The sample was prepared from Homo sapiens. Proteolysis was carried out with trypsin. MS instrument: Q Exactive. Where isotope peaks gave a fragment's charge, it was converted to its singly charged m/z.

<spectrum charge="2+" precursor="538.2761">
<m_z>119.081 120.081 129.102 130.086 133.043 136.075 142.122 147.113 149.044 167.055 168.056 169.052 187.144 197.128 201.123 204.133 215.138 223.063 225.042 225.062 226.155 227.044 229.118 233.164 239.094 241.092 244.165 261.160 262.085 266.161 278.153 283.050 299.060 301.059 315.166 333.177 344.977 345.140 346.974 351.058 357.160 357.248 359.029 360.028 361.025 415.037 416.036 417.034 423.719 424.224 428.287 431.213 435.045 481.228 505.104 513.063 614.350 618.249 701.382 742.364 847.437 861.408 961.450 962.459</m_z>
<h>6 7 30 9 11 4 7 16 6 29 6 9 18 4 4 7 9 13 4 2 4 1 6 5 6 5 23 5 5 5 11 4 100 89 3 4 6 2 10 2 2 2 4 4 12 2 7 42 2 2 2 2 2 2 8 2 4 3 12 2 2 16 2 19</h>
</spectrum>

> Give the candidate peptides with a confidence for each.
* ITC(cam)SGEALPK (prob. 99%)

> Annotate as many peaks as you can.
129.102 y1-H2O
130.086 y1-NH3
133.043 imm C(cam)
147.113 y1
187.144 a2
197.128 b2-H2O
215.138 b2
226.155 y2-H2O
244.165 y2
345.140 internal SGEA
357.160 b3-H2O
357.248 y3
428.287 y4
431.213 y8^2
614.350 y6
701.382 y7
861.408 y8
962.459 y9